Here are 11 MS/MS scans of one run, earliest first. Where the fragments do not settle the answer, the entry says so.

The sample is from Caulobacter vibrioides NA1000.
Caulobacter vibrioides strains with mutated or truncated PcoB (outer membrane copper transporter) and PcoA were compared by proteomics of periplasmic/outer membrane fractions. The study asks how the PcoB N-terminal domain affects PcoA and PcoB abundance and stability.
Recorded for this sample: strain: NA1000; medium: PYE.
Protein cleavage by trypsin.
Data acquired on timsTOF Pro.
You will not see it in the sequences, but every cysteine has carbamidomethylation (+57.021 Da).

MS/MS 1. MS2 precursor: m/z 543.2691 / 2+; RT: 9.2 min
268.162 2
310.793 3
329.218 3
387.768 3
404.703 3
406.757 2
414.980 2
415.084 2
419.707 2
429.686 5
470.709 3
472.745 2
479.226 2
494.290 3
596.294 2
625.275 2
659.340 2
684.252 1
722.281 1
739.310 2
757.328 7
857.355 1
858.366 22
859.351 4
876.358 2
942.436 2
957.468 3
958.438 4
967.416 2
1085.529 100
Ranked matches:
1) KVTGSDAHDR (90%)
Fragment ions: 757.328 (y7) | 858.366 (y8) | 429.686 (y8++) | 479.226 (y9++) | 329.218 (b3) | 659.340 (b7) | 739.310 (y7-H2O) | 470.709 (y9-NH3++) | 1085.529 (p)

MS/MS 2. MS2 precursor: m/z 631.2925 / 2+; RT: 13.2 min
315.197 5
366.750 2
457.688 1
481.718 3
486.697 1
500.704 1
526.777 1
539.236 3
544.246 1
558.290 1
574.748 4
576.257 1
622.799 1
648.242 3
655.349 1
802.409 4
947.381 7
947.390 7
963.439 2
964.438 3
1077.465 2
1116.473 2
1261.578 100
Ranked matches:
1) LADCSERDPAK (99%)
Fragment ions: 315.197 (y3) | 802.409 (y7) | 481.718 (y8++) | 1077.465 (y9) | 539.236 (y9++) | 574.748 (y10++) | 947.390 (b8) | 1261.578 (p)

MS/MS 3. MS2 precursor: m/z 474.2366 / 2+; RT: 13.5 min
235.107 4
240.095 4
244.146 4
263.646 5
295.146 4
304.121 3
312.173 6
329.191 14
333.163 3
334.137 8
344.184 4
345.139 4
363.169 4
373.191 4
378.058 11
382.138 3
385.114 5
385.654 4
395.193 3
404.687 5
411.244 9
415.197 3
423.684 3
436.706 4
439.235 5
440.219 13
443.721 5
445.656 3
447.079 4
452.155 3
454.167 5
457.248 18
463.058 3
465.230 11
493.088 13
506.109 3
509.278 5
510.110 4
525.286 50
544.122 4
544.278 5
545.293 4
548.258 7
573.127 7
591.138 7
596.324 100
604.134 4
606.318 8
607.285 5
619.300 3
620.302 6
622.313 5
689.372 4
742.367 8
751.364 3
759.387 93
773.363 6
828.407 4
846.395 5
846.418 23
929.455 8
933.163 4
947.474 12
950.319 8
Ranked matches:
1) TSYANVHR (99%)
Fragment ions: 312.173 (y2) | 411.244 (y3) | 525.286 (y4) | 596.324 (y5) | 759.387 (y6) | 846.418 (y7) | 742.367 (y6-NH3) | 828.407 (y7-H2O) | 415.197 (y7-NH3++) | 334.137 (b3-H2O) | 465.230 (p-H2O++) | 235.107 (int YA)

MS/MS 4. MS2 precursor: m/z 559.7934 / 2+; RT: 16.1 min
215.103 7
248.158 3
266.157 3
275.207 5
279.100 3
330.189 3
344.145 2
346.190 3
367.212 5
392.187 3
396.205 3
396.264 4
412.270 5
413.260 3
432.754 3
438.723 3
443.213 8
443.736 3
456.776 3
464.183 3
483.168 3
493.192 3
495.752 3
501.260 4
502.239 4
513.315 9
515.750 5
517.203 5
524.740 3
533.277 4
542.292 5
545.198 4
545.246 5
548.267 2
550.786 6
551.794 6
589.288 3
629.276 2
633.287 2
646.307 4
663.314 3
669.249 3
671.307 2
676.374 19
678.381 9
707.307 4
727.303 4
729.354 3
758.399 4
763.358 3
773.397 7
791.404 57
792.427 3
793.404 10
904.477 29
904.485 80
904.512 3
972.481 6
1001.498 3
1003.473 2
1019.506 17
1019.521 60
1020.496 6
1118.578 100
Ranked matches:
1) VDIDYTHKK (99%)
Fragment ions: 275.207 (y2) | 412.270 (y3) | 513.315 (y4) | 676.374 (y5) | 791.404 (y6) | 396.205 (y6++) | 904.485 (y7) | 1019.521 (y8) | 215.103 (b2) | 443.213 (b4) | 972.481 (b8) | 248.158 (y4-H2O++) | 773.397 (y6-H2O) | 443.736 (y7-H2O++) | 1001.498 (y8-H2O) | 501.260 (y8-H2O++) | 550.786 (p-H2O++) | 1118.578 (p) | 344.145 (int DID) | 517.203 (int DYTH)

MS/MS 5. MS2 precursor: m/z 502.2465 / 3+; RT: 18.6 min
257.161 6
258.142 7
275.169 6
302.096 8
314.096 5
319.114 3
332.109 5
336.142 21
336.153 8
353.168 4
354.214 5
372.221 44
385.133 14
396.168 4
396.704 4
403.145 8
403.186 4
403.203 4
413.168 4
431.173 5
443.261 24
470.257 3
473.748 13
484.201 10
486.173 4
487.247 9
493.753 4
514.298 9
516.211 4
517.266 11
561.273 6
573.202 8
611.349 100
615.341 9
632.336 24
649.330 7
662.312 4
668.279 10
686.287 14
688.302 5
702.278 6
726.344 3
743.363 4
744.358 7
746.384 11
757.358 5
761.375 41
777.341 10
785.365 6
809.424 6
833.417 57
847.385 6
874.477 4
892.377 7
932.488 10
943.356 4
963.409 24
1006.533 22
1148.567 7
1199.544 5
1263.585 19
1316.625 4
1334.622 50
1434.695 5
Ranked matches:
1) AVADDTVSMKDPQK (99%)
Fragment ions: 275.169 (y2) | 372.221 (y3) | 487.247 (y4) | 615.341 (y5) | 746.384 (y6) | 833.417 (y7) | 932.488 (y8) | 517.266 (y9++) | 1148.567 (y10) | 1263.585 (y11) | 1334.622 (y12) | 257.161 (y2-H2O) | 258.142 (y2-NH3) | 354.214 (y3-H2O) | 1316.625 (y12-H2O) | 302.096 (int ADD) | 314.096 (int DDT-H2O) | 332.109 (int DDT) | 403.145 (int ADDT) | 431.173 (int DDTV)

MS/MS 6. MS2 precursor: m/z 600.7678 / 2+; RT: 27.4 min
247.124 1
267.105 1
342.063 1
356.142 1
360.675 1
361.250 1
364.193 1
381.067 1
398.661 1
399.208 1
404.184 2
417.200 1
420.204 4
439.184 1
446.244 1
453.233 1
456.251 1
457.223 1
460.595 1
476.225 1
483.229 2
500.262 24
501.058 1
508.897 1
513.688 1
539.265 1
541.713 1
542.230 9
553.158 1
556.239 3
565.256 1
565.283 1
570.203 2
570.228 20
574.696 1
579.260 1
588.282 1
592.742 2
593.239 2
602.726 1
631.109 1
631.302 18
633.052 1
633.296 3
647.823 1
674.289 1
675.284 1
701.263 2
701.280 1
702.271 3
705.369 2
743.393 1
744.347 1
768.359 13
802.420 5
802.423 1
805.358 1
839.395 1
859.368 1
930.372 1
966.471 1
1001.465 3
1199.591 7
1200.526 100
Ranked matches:
1) [Gln->pyro-Glu]-QSYAHMPMPR (90%)
Fragment ions: 500.262 (y4) | 631.302 (y5) | 768.359 (y6) | 839.395 (y7) | 420.204 (y7++) | 570.228 (b5) | 701.263 (b6) | 542.230 (a5) | 1200.526 (p)

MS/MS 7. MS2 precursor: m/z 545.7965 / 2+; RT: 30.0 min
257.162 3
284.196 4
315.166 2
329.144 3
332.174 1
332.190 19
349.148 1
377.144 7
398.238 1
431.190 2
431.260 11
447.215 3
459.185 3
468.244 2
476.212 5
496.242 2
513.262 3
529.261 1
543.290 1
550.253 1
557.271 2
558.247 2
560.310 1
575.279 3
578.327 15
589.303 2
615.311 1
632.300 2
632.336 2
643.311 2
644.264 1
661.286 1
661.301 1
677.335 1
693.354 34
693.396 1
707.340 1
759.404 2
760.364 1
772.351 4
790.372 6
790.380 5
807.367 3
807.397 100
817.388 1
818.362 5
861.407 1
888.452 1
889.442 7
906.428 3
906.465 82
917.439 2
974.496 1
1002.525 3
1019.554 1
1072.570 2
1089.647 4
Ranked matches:
1) ALVNDFVGQK (99%)
Fragment ions: 332.190 (y3) | 431.260 (y4) | 578.327 (y5) | 693.354 (y6) | 807.397 (y7) | 906.465 (y8) | 1019.554 (y9) | 284.196 (b3) | 398.238 (b4) | 513.262 (b5) | 759.404 (b7) | 257.162 (y2-H2O) | 315.166 (y3-NH3) | 790.372 (y7-NH3) | 888.452 (y8-H2O) | 889.442 (y8-NH3) | 1002.525 (y9-NH3) | 496.242 (b5-NH3) | 643.311 (b6-NH3) | 329.144 (int VND) | 377.144 (int NDF) | 476.212 (int VNDF)

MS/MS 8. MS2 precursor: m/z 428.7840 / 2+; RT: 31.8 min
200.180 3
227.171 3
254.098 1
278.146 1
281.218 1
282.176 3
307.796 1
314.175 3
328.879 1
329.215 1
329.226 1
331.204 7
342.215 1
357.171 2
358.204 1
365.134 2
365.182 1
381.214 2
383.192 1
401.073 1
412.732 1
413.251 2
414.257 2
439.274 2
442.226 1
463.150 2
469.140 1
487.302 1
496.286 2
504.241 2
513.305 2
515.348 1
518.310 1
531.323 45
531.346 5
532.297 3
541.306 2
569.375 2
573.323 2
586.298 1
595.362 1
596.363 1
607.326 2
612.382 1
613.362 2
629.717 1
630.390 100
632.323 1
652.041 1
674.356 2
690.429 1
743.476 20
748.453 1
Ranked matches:
1) LLVTVGVR (98%)
Fragment ions: 331.204 (y3) | 531.323 (y5) | 630.390 (y6) | 743.476 (y7) | 227.171 (b2) | 413.251 (y4-NH3) | 513.305 (y5-H2O) | 612.382 (y6-H2O) | 613.362 (y6-NH3)

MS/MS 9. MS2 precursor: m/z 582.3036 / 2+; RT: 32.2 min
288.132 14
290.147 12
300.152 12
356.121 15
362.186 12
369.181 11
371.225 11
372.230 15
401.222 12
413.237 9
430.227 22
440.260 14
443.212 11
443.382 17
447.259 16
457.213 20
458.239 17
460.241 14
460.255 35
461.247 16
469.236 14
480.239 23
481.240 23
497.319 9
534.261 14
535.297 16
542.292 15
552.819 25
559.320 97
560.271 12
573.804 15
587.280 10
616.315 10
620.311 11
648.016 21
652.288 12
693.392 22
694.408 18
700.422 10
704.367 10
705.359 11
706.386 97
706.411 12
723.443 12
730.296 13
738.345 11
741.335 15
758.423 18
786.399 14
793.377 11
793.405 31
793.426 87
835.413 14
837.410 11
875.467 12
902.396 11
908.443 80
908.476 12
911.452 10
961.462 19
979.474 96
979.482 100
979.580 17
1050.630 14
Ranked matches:
1) ALADSFVVADR (99%)
Fragment ions: 290.147 (y2) | 460.255 (y4) | 559.320 (y5) | 706.386 (y6) | 793.426 (y7) | 908.443 (y8) | 979.482 (y9) | 704.367 (b7) | 542.292 (y5-NH3) | 961.462 (y9-H2O) | 481.240 (y9-H2O++) | 587.280 (b6-H2O) | 573.804 (p-NH3++)

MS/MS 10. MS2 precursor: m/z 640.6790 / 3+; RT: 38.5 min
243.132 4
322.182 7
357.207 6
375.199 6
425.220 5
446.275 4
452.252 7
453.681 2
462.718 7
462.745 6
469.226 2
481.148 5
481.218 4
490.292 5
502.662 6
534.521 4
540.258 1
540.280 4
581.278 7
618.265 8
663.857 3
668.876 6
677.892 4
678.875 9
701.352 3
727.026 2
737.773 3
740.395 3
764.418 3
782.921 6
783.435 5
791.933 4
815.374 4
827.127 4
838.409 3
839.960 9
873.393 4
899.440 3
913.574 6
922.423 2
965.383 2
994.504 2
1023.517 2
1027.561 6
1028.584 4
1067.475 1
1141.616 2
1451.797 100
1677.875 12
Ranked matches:
1) EIPEPPMVDQAVRPLTK (55%)
Fragment ions: 1451.797 (y13) | 1677.875 (y15) | 243.132 (b2) | 469.226 (b4) | 668.876 (y12-H2O++) | 425.220 (int PPMV)

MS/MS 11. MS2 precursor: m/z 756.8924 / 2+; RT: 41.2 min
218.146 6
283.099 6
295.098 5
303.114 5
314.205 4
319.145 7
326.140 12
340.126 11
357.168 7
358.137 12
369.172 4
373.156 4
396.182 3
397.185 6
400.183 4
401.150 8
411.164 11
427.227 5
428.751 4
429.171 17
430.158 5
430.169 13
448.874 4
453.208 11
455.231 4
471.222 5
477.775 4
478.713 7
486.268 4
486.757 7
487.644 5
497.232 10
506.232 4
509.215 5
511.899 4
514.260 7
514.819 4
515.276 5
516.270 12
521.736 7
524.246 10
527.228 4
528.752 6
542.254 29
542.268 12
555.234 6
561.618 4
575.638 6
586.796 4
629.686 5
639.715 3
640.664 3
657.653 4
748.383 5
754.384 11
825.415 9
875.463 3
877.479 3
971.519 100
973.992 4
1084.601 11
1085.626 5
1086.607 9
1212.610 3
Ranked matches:
1) GQENLPAGACIIAAK (60%)
Fragment ions: 218.146 (y2) | 971.519 (y10) | 486.268 (y10++) | 1084.601 (y11) | 429.171 (b4) | 542.254 (b5) | 411.164 (b4-H2O) | 524.246 (b5-H2O) | 514.260 (a5) | 748.383 (p-NH3++)